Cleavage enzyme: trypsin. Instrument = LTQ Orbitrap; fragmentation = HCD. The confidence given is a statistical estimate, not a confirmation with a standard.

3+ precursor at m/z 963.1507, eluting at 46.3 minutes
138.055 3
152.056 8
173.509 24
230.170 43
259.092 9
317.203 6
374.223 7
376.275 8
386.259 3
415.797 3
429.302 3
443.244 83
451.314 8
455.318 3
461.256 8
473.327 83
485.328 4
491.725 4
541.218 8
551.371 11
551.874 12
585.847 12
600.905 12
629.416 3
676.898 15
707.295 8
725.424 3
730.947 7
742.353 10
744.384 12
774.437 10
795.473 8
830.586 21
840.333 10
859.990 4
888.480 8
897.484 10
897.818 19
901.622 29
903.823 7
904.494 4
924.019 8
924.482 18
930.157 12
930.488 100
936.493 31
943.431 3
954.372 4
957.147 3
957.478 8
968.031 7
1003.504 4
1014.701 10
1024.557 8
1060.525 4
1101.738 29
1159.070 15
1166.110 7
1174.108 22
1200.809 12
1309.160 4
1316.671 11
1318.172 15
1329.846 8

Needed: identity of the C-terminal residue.
K, that is, lysine.

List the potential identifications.
  [+229.1629]-SGS[+79.9663]PSDNSGAEEMEVSLAK[+229.1629]PK[+229.1629] - confident

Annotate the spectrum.
  230.17 whole tag
  259.09 int EE
  317.20 b1
  374.22 b2
  376.28 y1
  415.80 y3^2+
  429.30 int AK[+229.1629]
  443.24 b3-98
  451.31 y4^2+
  455.32 y2-18
  473.33 y2
  541.22 b3
  551.37 y6^2+
  551.87 y6^2+ 13C
  600.91 y7^2+
  629.42 int SLAK[+229.1629]
  707.30 b5-18
  730.95 y9^2+
  742.35 b6-98
  795.47 y10^2+
  830.59 y3
  840.33 b6
  859.99 y11^2+
  901.62 y4
  924.02 y13^2+
  930.49 parent-98^3+
  943.43 b8-98
  954.37 b7
  957.15 parent-18^3+
  957.48 parent-17^3+
  1014.70 y5
  1024.56 y15^2+
  1101.74 y6
  1159.07 b19-98^2+
  1174.11 y18^2+
  1200.81 y7
  1329.85 y8

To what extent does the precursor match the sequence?
Error in ppm: +0.4 (calculated m/z 963.1503).